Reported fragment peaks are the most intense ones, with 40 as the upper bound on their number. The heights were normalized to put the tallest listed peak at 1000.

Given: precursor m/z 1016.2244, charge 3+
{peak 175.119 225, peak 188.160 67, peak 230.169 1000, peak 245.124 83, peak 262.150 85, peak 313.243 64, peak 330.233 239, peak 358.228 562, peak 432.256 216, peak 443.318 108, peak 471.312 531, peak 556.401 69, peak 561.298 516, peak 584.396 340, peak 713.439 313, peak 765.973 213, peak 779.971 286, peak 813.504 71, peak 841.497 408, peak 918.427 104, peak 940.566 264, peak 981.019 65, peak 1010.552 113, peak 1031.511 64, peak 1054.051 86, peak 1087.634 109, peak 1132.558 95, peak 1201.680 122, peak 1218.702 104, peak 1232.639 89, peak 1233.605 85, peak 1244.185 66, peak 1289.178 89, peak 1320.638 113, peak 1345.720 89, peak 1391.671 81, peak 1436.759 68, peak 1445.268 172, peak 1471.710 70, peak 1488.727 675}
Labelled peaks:
y1+	175.119
cleaved tag	230.169
y2-NH3+	245.124
y2+	262.150
a1+	330.233
b1+	358.228
y4+	432.256
a2+	443.318
b2+	471.312
a3+	556.401
y5+	561.298
b3+	584.396
b4+	713.439
b9++	779.971
a5+	813.504
b5+	841.497
y8+	918.427
b6+	940.566
prec-NH3+++	1010.552
y9+	1031.511
y17++	1054.051
b7+	1087.634
y10+	1132.558
b8+	1201.680
y11+	1233.605
y12+	1320.638
y13+	1391.671
y14-NH3+	1471.710
y14+	1488.727
Match: [TMT6plex]-QLIEQVFNK[TMT6plex]PASTTLNQDEAVSR (prob. 0.99)
Chemical formula: C127[13C]8H222N34[15N]2O43
Intensity explained: 87%
Bond coverage: 19 of 22
From protein: Hsc70Cb, isoform G (Hsp110, M9MSL3)
Protein positions: 349-371
Species: Drosophila melanogaster
Observed mass: 3045.651 Da
Residues the ladder does not order: N16-D18, A20-V21

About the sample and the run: Sample from Drosophila melanogaster. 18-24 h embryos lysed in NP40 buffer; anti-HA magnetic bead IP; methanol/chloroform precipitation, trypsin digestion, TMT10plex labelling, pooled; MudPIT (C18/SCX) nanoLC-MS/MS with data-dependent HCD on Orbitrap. The protease here was trypsin. Acquisition: HCD on Orbitrap Fusion.